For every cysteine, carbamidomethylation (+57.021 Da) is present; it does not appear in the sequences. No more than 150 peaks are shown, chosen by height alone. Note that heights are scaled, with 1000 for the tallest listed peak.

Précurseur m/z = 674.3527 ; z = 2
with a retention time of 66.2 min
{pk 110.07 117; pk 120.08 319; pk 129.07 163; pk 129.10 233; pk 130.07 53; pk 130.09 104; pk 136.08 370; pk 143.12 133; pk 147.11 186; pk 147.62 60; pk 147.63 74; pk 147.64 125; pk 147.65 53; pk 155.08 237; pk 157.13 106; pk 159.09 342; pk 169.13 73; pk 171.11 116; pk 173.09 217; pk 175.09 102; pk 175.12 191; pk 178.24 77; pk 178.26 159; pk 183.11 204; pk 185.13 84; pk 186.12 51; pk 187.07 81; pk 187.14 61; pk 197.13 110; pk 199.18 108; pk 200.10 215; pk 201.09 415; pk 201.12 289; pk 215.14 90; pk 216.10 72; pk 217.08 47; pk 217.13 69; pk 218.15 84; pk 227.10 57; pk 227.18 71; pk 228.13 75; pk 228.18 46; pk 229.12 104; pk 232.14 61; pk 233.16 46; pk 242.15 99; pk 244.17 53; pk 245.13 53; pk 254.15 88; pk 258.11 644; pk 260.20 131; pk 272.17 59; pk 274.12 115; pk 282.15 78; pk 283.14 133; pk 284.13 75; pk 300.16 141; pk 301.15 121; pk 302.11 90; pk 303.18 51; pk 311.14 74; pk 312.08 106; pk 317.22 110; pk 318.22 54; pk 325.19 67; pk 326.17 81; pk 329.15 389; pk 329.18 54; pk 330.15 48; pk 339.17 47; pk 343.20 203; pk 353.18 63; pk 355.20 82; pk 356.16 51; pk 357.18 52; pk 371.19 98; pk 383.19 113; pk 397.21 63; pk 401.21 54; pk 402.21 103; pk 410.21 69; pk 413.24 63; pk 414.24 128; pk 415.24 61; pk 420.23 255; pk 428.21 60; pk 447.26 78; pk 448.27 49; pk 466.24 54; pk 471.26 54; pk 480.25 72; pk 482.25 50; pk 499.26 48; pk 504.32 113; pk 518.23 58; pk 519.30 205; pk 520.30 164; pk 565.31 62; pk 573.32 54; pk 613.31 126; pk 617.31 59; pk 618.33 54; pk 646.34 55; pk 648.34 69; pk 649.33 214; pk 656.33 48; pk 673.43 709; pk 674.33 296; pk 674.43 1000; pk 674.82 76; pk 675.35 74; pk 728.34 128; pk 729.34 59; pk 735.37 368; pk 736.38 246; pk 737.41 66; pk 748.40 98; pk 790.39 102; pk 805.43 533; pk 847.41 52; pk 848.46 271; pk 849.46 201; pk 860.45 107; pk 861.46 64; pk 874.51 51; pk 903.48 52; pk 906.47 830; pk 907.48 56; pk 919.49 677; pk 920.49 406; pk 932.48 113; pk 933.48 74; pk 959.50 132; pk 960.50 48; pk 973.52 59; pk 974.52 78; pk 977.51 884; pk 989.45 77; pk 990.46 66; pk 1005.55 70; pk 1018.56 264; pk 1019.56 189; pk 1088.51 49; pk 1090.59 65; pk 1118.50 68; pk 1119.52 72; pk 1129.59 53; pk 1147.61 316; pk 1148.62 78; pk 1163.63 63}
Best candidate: AEGLATGVEMTLR
P(correct): 99%
Modified residues: none
Monoisotopic mass: 1346.6864 Da
Precursor error: +3.3 ppm
Intensity explained: 26%
Cleavages seen: 8 of 12
Peak identities:
a2 173.09
y1 175.12
b2 201.09
internal-GLA 242.15
b3 258.11
internal-EGL-H2O 282.15
internal-EGL 300.16
internal-ATGV 329.18
a4 343.20
b4-H2O 353.18
b4 371.19
y9-H2O²⁺ 480.25
y11-H2O²⁺ 565.31
y5 649.33
y6 748.40
y7 805.43
y8 906.47
y8 M+1 907.48
y9-H2O 959.50
y9-H2O M+1 960.50
y9 977.51
y10 1090.59
y11 1147.61
y11 M+1 1148.62

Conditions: The material is from Moorella thermoacetica ATCC 39073. Sample details: strain: ATCC 39073. The proteins had been digested by trypsin. The peptide ions were fragmented by HCD; the mass spectrometer was Orbitrap Fusion Lumos.